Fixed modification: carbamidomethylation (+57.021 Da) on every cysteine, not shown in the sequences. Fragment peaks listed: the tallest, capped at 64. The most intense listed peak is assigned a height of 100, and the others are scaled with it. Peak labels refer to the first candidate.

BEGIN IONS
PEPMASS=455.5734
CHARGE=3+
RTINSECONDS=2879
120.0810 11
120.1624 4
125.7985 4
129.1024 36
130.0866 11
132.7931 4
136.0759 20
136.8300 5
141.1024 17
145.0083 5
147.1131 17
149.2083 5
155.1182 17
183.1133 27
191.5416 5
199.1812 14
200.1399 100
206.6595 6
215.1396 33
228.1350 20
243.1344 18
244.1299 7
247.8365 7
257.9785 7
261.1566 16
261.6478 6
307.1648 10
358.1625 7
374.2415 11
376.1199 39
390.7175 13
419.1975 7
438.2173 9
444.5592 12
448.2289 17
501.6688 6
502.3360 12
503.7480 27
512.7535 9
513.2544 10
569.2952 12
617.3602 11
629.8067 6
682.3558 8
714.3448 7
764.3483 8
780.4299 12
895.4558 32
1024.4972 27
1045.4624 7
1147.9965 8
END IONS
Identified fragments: 147.1131 (y1); 261.1566 (y2); 374.2415 (y3); 502.3360 (y4); 617.3602 (y5); 780.4299 (y6); 390.7175 (y6++); 895.4558 (y7); 448.2289 (y7++); 1024.4972 (y8); 512.7535 (y8++); 569.2952 (y9++); 228.1350 (b2); 129.1024 (y1-H2O); 130.0866 (y1-NH3); 244.1299 (y2-NH3); 503.7480 (y8-H2O++); 200.1399 (a2); 215.1396 (internal IE-CO); 243.1344 (internal IE); 358.1625 (internal IED); 136.0759 (imm Y); 513.2544 (y8++ 13C)
Sequence: NIIEDYDKLNK - very high, 99%
PTMs: none
Elemental formula: C60H97N15O21
Error: +0.0 ppm
Bonds covered: 9 of 10
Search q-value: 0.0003

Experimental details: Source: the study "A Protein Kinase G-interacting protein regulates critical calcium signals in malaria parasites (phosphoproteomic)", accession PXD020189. The sample was obtained from Plasmodium berghei ANKA. The study examines how the cGMP-dependent protein kinase PKG controls calcium signals in malaria parasites through its partner protein ICM1. Phosphoproteomic analysis in Plasmodium berghei gametocytes maps a densely phosphorylated ICM1 region whose phosphorylation depends on PKG activity. Sample details: strain: ANKA. Digestion: trypsin. Instrument = Orbitrap Fusion Lumos.